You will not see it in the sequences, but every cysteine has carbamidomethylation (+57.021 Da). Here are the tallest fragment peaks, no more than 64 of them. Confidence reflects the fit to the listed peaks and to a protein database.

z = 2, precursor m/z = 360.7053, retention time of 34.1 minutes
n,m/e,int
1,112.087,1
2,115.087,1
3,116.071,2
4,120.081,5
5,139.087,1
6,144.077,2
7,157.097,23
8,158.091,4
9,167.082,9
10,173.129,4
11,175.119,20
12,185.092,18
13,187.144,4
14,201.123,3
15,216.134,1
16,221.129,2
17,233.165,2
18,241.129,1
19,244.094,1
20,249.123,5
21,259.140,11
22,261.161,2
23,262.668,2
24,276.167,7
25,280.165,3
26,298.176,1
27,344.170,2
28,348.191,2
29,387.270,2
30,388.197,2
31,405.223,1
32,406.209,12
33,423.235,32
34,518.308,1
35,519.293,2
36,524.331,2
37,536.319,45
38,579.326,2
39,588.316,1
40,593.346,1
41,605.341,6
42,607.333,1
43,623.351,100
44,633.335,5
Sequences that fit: {"PSIFTR": "99%"}
PTMs: none
Elemental formula: C33H53N9O9
Theoretical neutral mass: 719.3966 Da
Precursor mass error: -0.8 ppm
Bond coverage: 5 of 5
Residues the ladder does not order: none
Peak assignments: R-NH3 immonium 112.087, F immonium 120.081, a2+ 157.097, y1-NH3+ 158.091, b2-H2O+ 167.082, internal SI-CO 173.129, y1+ 175.119, b2+ 185.092, internal SI 201.123, internal FT-CO 221.129, internal IF-CO 233.165, internal FT 249.123, y2-NH3+ 259.140, internal IF 261.161, y2+ 276.167, b3-H2O+ 280.165, b3+ 298.176, internal SIF 348.191, y3-H2O+ 405.223, y3-NH3+ 406.209, y3+ 423.235, y4-H2O+ 518.308, y4-NH3+ 519.293, y4+ 536.319, y5-H2O+ 605.341, y5+ 623.351

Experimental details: Organism: Homo sapiens. Protease: trypsin. Fragmentation: HCD.